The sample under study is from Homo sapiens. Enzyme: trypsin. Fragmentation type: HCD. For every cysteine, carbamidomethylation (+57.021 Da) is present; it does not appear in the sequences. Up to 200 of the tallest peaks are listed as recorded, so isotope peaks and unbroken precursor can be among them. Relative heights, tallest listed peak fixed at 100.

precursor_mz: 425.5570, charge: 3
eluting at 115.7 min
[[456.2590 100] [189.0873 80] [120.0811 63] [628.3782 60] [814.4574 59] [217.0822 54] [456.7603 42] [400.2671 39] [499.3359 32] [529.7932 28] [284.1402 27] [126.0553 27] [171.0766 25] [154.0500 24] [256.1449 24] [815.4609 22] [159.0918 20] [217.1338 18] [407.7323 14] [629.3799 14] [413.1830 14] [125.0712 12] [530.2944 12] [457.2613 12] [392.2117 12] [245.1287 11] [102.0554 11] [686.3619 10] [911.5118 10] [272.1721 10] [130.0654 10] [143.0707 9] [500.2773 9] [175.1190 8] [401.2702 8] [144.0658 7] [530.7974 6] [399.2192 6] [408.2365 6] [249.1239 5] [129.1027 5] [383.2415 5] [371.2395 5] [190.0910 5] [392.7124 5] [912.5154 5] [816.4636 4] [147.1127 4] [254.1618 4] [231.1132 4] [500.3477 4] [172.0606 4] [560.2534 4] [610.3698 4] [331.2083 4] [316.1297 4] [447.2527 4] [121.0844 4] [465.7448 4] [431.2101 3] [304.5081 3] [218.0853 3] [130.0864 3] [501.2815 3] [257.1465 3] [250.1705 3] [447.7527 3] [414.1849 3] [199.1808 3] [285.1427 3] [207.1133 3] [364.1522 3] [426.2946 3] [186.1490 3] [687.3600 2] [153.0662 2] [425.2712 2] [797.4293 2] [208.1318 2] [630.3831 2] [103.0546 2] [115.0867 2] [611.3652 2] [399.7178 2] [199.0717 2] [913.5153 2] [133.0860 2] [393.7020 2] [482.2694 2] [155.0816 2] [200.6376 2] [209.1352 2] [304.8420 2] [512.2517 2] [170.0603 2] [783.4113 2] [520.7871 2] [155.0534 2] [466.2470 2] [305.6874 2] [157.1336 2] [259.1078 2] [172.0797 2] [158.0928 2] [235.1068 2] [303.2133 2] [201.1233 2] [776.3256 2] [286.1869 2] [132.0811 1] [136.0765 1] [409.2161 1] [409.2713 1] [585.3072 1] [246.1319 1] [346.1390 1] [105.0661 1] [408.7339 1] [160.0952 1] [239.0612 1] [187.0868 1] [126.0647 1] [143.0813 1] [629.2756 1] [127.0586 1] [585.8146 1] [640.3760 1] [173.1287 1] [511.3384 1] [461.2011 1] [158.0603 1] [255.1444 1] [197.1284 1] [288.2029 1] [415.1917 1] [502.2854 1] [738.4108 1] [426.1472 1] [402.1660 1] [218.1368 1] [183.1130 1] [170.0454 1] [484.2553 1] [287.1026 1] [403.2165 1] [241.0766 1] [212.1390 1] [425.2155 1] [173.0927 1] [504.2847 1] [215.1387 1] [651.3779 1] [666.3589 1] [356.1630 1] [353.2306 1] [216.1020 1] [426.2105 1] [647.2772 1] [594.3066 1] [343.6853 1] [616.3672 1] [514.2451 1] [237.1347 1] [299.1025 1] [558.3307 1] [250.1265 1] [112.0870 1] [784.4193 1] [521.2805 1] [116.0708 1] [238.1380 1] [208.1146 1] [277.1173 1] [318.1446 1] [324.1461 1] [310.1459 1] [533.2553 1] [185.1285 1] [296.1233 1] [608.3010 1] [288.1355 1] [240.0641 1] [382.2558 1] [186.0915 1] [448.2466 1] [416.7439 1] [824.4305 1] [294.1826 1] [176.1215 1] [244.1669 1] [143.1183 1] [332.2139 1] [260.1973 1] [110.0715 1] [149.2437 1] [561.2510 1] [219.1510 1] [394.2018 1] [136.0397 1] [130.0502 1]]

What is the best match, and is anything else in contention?
SEFPWEVPRK
Probability correct: 99%
Not ruled out: none in contention

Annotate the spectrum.
102.0554: Imm-E, 112.0870: Imm-R-NH3, 120.0811: Imm-F, 121.0844: Imm-F isotope, 129.1027: y1-H2O, 130.0864: y1-NH3, 147.1127: y1, 159.0918: Imm-W, 160.0952: Imm-W isotope, 189.0873: a2, 190.0910: a2 isotope, 197.1284: internal VP, 199.0717: b2-H2O, 200.6376: y3^2+, 217.0822: b2, 217.1338: internal FP-CO, 218.0853: b2 isotope, 218.1368: internal FP-CO isotope, 245.1287: internal FP, 246.1319: internal FP isotope, 249.1239: internal EF-CO, 250.1265: internal EF-CO isotope, 250.1705: y4^2+, 254.1618: internal PR, 256.1449: internal PW-CO, 257.1465: internal PW-CO isotope, 259.1078: internal EF-H2O, 277.1173: internal EF, 284.1402: internal PW, 285.1427: internal PW isotope, 286.1869: y2-NH3, 288.1355: internal WE-CO, 303.2133: y2, 304.5081: y7^3+, 304.8420: y7^3+ isotope, 305.6874: y5-H2O^2+, 316.1297: internal WE, 346.1390: b3-H2O, 353.2306: internal VPR, 364.1522: b3, 382.2558: y3-H2O, 383.2415: y3-NH3, 399.2192: y6-NH3^2+, 399.7178: y6-NH3^2+ isotope, 400.2671: y3, 401.2702: y3 isotope, 407.7323: y6^2+, 408.2365: y6^2+ isotope, 408.7339: y6^2+ 2nd isotope, 413.1830: internal PWE, 414.1849: internal PWE isotope, 415.1917: internal PWE 2nd isotope, 431.2101: internal FPW, 447.2527: y7-H2O^2+, 447.7527: y7-H2O^2+ isotope, 456.2590: y7^2+, 456.7603: y7^2+ isotope, 457.2613: y7^2+ 2nd isotope, 461.2011: b4, 482.2694: internal EVPR, 499.3359: y4, 512.2517: internal PWEV, 520.7871: y8-H2O^2+, 521.2805: y8-NH3^2+, 529.7932: y8^2+, 530.2944: y8^2+ isotope, 530.7974: y8^2+ 2nd isotope, 560.2534: internal EFPW, 585.3072: y9-H2O^2+, 610.3698: y5-H2O, 628.3782: y5, 629.2756: b5-H2O, 629.3799: y5 isotope, 630.3831: y5 2nd isotope, 647.2772: b5, 776.3256: b6, 797.4293: y6-NH3, 814.4574: y6, 815.4609: y6 isotope, 816.4636: y6 2nd isotope, 911.5118: y7, 912.5154: y7 isotope, 913.5153: y7 2nd isotope